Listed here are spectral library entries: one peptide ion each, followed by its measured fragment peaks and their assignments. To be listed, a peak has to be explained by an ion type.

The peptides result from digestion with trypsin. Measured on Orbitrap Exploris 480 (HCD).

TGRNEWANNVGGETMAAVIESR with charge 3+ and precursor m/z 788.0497
m/z=159.093; int=16; id=immonium W
m/z=175.121; int=12; id=y1
m/z=262.152; int=15; id=y2
m/z=329.184; int=18; id=y6-NH3++
m/z=391.197; int=14; id=y3
m/z=504.281; int=26; id=y4
m/z=513.725; int=19; id=b9-NH3++
m/z=522.238; int=44; id=b9++
m/z=558.268; int=13; id=b5
m/z=571.774; int=22; id=b10++
m/z=572.277; int=26; id=b10++ isotope
m/z=603.346; int=32; id=y5
m/z=674.387; int=51; id=y6
m/z=744.352; int=30; id=b6
m/z=745.430; int=55; id=y7
m/z=815.388; int=26; id=b7
m/z=876.463; int=40; id=y8
m/z=929.423; int=25; id=b8
m/z=977.514; int=34; id=y9
m/z=1043.475; int=34; id=b9
m/z=1106.553; int=12; id=y10
m/z=1125.503; int=12; id=b10-NH3
m/z=1142.547; int=17; id=b10
m/z=1163.589; int=23; id=y11
m/z=1202.597; int=11; id=y12-H2O
m/z=1220.604; int=100; id=y12
m/z=1319.678; int=14; id=y13
Reliability: almost certain

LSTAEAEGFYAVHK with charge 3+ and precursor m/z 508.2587
m/z=102.055; int=29; id=immonium E
m/z=110.072; int=16; id=immonium H
m/z=120.081; int=58; id=immonium F
m/z=129.103; int=10; id=y1-H2O
m/z=130.087; int=9; id=y1-NH3
m/z=136.076; int=33; id=immonium Y
m/z=145.098; int=30; id=TA-CO internal
m/z=147.114; int=16; id=y1
m/z=155.082; int=13; id=TA-H2O internal
m/z=161.094; int=8; id=ST-CO internal
m/z=171.078; int=17; id=ST-H2O internal
m/z=173.093; int=48; id=TA internal
m/z=173.130; int=54; id=a2
m/z=183.078; int=6; id=AE-H2O internal
m/z=183.114; int=6; id=b2-H2O
m/z=189.088; int=10; id=ST internal
m/z=201.088; int=48; id=AE internal
m/z=201.124; int=32; id=b2
m/z=237.136; int=8; id=VH internal
m/z=258.110; int=6; id=AEG internal
m/z=266.162; int=18; id=y2-H2O
m/z=272.125; int=18; id=AEA internal
m/z=284.126; int=7; id=TAE-H2O internal
m/z=284.173; int=63; id=y2
m/z=302.136; int=22; id=TAE internal
m/z=308.174; int=9; id=AVH internal
m/z=309.177; int=11; id=y5++
m/z=373.175; int=11; id=TAEA internal
m/z=383.244; int=19; id=y3
m/z=389.168; int=12; id=STAE internal
m/z=411.218; int=13; id=y7++
m/z=454.280; int=42; id=y4
m/z=466.737; int=9; id=y8-H2O++
m/z=511.261; int=20; id=y9++
m/z=566.776; int=17; id=y10-H2O++
m/z=575.786; int=15; id=y10++
m/z=611.308; int=19; id=y11++
m/z=617.344; int=73; id=y5
m/z=661.826; int=12; id=y12++
m/z=705.338; int=10; id=y13++
m/z=764.408; int=21; id=y6
m/z=821.435; int=100; id=y7
m/z=932.474; int=11; id=y8-H2O
m/z=950.478; int=56; id=y8
m/z=1021.513; int=60; id=y9
m/z=1132.540; int=9; id=y10-H2O
m/z=1150.565; int=28; id=y10
m/z=1221.602; int=11; id=y11
Reliability: almost certain